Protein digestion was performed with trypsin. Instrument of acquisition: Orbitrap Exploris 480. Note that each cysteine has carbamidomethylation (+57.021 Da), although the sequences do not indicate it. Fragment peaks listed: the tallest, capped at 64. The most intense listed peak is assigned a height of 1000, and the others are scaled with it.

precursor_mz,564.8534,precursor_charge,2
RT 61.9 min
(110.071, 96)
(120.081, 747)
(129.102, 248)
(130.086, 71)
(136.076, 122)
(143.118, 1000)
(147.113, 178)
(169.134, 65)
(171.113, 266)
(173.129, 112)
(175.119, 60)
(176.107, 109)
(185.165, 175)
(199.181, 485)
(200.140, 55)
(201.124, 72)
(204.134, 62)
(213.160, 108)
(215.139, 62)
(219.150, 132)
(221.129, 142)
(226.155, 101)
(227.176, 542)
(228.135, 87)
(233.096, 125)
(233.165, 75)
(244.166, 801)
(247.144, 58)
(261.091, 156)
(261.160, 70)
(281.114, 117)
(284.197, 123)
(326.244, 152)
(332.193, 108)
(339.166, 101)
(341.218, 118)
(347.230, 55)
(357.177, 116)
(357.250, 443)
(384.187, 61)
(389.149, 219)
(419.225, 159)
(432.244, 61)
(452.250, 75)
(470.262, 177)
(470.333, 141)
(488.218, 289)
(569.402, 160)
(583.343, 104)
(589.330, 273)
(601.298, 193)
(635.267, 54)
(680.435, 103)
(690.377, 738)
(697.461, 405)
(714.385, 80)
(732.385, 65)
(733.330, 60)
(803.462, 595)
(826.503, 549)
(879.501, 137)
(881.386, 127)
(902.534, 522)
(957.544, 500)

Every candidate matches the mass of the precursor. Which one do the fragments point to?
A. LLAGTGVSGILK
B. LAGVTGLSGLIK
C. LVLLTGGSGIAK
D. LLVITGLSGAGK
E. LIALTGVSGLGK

Choice D, LLVITGLSGAGK. Tally of matched b and y ions: 3 for A, 2 for B, 6 for C, 10 for D and 4 for E.

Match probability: 99%
Fragment matches: 147.113 y1 +K | 204.134 y2 +G | 332.193 y4 +GA | 419.225 y5 +S | 589.330 y7 +GL | 690.377 y8 +T | 803.462 y9 +I | 902.534 y10 +V | 227.176 b2 +LL | 326.244 b3 +V | 129.102 y1-H2O | 130.086 y1-NH3 | 199.181 a2
Probably mixed in: GIMEQVILPK [z=2] - 171.113 b2 | 244.166 y2 | 357.250 y3 | 470.333 y4 | 569.402 y5 | 697.461 y6 | 826.503 y7 | 957.544 y8